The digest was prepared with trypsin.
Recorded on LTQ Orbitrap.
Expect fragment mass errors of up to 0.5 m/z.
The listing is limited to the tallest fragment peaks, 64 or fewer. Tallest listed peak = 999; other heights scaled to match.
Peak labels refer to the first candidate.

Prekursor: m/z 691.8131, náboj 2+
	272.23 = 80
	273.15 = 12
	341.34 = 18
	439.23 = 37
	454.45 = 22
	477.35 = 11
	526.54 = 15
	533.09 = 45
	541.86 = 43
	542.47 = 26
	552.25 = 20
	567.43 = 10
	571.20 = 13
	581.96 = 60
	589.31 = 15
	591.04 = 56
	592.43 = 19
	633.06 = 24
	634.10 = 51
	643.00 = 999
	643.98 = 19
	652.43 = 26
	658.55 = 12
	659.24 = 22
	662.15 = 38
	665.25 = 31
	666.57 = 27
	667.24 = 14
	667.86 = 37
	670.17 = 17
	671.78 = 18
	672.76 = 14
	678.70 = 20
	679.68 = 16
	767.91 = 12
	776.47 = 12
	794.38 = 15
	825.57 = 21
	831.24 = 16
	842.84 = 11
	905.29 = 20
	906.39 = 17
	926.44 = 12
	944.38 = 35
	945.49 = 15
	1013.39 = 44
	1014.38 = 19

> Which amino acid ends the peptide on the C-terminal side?
Arginine, R.

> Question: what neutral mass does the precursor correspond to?
Take the m/z, subtract 1.00728, multiply what remains by 2, and you get 1381.612 Da.

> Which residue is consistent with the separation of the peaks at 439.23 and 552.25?
That is a gap of 113.02, so it matches leucine or isoleucine (L/I) (residue mass 113.08).

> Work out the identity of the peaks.
272.23 is y2 +PR; 439.23 is y3 +S(+79.97); 552.25 is y4 +L; 665.25 is y5 +I; 591.04 is y9^2; 944.38 is b8; 454.45 is y4-H3PO4; 567.43 is y5-H3PO4; 825.57 is y7-H3PO4; 905.29 is y7-H2O; 541.86 is y9-H3PO4^2; 1013.39 is b9-H3PO4; 643.00 is precursor-H3PO4^2; 945.49 is b8+i; 1014.38 is b9-H3PO4+i

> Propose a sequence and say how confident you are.
SDEKEEILS(+79.97)PR, near certain, 99%

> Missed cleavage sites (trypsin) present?
1; cleavage was missed after K4.

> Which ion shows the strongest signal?
The peak at m/z 643.00 is the ion precursor-H3PO4^2, which here means the whole peptide after loss of phosphoric acid.

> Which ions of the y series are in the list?
y2, y3, y4, y5 and y9.

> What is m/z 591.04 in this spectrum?
m/z 591.04, ion y9^2, the last 9 residues (EKEEILSPR), charge 2+.